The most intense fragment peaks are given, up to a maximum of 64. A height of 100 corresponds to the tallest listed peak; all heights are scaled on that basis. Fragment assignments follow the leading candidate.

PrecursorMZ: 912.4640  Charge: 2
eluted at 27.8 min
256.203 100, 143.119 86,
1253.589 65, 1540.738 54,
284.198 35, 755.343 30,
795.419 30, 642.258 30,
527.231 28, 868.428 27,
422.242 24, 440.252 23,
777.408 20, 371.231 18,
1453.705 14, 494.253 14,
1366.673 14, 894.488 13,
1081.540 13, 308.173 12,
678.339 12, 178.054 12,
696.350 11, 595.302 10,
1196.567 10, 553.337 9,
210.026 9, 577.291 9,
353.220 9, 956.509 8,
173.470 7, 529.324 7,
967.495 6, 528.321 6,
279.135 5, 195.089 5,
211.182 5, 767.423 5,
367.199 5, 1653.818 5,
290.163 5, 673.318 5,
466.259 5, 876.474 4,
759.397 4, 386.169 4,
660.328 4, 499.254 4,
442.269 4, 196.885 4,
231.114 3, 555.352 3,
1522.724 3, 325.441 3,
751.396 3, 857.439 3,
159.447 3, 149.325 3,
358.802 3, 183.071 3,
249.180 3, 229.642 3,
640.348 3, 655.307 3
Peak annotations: 367.20 = y3 | 527.23 = y4 | 642.26 = y5 | 755.34 = y6 | 868.43 = y7 | 967.50 = y8 | 1081.54 = y9 | 1196.57 = y10 | 1253.59 = y11 | 1366.67 = y12 | 1453.71 = y13 | 1540.74 = y14 | 1653.82 = y15 | 284.20 = b2 | 371.23 = b3 | 857.44 = b8 | 956.51 = b9 | 1522.72 = y14-18 | 353.22 = b3-18 | 440.25 = b4-18 | 553.34 = b5-18 | 143.12 = a1 | 256.20 = a2 | 386.17 = internal-GDNV
Leading candidate: [+57.0215]-IISSIGDNVIIDC[+57.0215]GYK 75%

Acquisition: Sampled organism(s): Candidatus Kuenenia stuttgartensis. Conditions of this sample: run type: fraction series; strain: CSTR1; material: cell extract; extract: size exclusion fraction F4 (0.5 mL); fraction: F4. Digestion of the proteins employed trypsin. The instrument in this experiment was Orbitrap Fusion; ions were fragmented by HCD.